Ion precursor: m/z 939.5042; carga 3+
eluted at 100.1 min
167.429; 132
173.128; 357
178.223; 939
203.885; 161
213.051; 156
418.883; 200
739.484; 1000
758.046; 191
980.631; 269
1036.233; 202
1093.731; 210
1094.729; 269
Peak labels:
mz,ion
739.484,y6+
980.631,y8+
1093.731,y9+
173.128,a2+
1094.729,y9+ M+1
Top candidate: SLSDC[Carbamidomethyl]VNYIVQDSK[GG]IQLPIIQLR, probability 60% / another sequence or form, probability 40%

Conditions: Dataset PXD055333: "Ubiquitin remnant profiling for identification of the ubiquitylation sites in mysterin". The biological material was derived from Homo sapiens. Recorded for this sample: strain: HEK293T; material: cells; genotype: mysterin ATPase mutant (K2426A/K2775A) overexpression; extract: K-ε-GG ubiquitin remnant peptide enrichment. The enzyme used for digestion was trypsin. Acquisition: HCD on Orbitrap Fusion Lumos.